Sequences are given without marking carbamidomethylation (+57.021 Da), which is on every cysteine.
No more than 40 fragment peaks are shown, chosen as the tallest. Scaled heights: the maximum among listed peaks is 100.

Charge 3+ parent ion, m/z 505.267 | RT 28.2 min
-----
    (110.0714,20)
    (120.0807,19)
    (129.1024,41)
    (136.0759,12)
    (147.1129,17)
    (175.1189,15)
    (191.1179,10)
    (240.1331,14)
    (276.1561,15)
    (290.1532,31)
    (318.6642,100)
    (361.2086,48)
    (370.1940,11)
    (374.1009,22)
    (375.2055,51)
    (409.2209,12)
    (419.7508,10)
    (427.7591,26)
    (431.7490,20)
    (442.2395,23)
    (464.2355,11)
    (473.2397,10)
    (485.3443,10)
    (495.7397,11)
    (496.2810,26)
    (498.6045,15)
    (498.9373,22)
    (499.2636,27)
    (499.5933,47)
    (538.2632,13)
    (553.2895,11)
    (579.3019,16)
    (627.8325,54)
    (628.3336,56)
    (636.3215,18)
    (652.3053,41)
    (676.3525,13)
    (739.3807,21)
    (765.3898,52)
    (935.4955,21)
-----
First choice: RDVAHGILNEAYR
Chance of being right: 99%
Elemental formula: C65H104N22O20 | Share of listed intensity explained: 52% | Backbone bonds with an ion: 8 of 12 | Observed mass: 1512.779 Da | Order not shown by the fragments: R1-A4, A11-Y12
What each peak is: immonium H at 110.0714, immonium Y at 136.0759, y1+ at 175.1189, b5++ at 290.1532, b6++ at 318.6642, b7++ at 375.2055, y3+ at 409.2209, b8++ at 431.7490, b4+ at 442.2395, precursor-H2O+++ at 499.2636, precursor-NH3+++ at 499.5933, y4+ at 538.2632, b10++ at 553.2895, b5+ at 579.3019, b6+ at 636.3215, y5+ at 652.3053, y6+ at 765.3898, y8+ at 935.4955

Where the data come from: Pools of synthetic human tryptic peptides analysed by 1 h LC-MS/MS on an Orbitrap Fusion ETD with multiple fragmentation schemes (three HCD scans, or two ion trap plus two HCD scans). Experimental condition: run type: standard. The spectra were recorded with HCD fragmentation. No biological sample was used; the peptides were synthesised.